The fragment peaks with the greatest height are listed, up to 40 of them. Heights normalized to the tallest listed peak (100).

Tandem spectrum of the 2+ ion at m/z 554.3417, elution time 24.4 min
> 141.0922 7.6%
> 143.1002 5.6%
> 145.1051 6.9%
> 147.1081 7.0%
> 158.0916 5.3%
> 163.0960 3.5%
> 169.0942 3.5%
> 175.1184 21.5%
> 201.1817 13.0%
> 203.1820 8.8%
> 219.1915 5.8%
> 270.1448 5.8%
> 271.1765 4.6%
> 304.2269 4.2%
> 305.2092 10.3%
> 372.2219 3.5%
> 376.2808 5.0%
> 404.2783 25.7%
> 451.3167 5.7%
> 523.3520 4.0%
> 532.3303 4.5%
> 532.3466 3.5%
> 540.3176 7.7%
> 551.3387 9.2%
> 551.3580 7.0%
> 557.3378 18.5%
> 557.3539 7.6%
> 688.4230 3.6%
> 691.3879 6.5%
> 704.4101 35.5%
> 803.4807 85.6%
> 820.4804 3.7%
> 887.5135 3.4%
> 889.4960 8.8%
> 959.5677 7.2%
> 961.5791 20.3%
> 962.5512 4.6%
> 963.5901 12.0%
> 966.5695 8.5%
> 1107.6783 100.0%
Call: (+304.21)-VFPATLR
Certainty: very strong
Formula: C45[13C]7H86N13[15N]O12; Precursor error: -6.0 ppm; Share of listed intensity explained: 50%; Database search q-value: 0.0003; Source protein: Arginase (TEU_06785, A0A097QU88); Protein positions: 129-135; Taxon: Thermococcus eurythermalis; Neutral mass: 1106.669 Da; Order taken from the database: P3-T5
Explained peaks: 175.1184 [y(1)] | 557.3378 [y(5)] | 704.4101 [y(6)] | 404.2783 [b(1)] | 551.3580 [b(2)] | 820.4804 [b(5)] | 158.0916 [y(1)-NH3] | 271.1765 [y(2)-NH3] | 372.2219 [y(3)-NH3] | 540.3176 [y(5)-NH3] | 376.2808 [a(1)] | 523.3520 [a(2)] | 1107.6783 [precursor] | 270.1448 [internal-PAT] | 305.2092 [tag ion]

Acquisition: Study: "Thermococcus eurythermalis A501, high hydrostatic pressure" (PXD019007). The sample analysed here came from Thermococcus eurythermalis. Conditions of this sample: strain: A501; material: cells; medium: Thermococcales rich medium; genome: CP008887-CP008888. Enzyme used for proteolysis: trypsin. Data acquired on TripleTOF 5600.